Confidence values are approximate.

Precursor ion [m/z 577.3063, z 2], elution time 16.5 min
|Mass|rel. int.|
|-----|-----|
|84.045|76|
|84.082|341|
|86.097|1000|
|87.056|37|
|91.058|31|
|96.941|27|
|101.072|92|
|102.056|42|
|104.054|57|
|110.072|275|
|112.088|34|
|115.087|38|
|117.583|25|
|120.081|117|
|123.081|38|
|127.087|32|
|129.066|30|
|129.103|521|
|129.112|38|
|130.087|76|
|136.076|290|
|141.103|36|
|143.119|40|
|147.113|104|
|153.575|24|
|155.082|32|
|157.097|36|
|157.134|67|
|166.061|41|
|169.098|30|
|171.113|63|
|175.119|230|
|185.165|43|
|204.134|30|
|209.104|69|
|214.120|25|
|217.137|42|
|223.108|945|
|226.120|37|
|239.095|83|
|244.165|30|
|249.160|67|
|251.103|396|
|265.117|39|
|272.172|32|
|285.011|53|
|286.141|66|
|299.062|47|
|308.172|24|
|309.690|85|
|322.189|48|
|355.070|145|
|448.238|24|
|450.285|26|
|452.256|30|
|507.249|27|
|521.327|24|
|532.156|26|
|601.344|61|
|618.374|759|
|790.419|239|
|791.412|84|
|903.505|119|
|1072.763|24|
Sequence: SYIGDPAKFR (confidence 50%) / SYLGDPAKFR (confidence 50%)
I/L variants: identical fragment masses.
Precursor neutral mass: 1152.598 Da
Explained peaks for the first candidate: [(84.082, "imm. K-NH3"), (86.097, "imm. L/I"), (112.088, "imm. R-NH3"), (120.081, "imm. F"), (136.076, "imm. Y"), (141.103, "internal-PA-CO"), (143.119, "internal-IG-CO"), (169.098, "internal-PA"), (171.113, "internal-IG"), (175.119, "y1"), (223.108, "a2"), (251.103, "b2"), (286.141, "internal-IGD"), (309.690, "y5^2+"), (322.189, "y2"), (450.285, "y3"), (452.256, "y8^2+"), (521.327, "y4"), (601.344, "y5-NH3"), (618.374, "y5"), (790.419, "y7"), (903.505, "y8")]

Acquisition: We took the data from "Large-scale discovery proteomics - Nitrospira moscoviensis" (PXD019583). This one is from Nitrospira moscoviensis. Conditions of this sample: strain: M-1; genome: NZ_CP011801.1; material: cells; medium: NOB mineral salts medium with nitrite; setting: membrane bioreactor, steady state; extract: membrane protein fraction (DDM solubilised). Enzyme: trypsin. Instrument used: Q Exactive.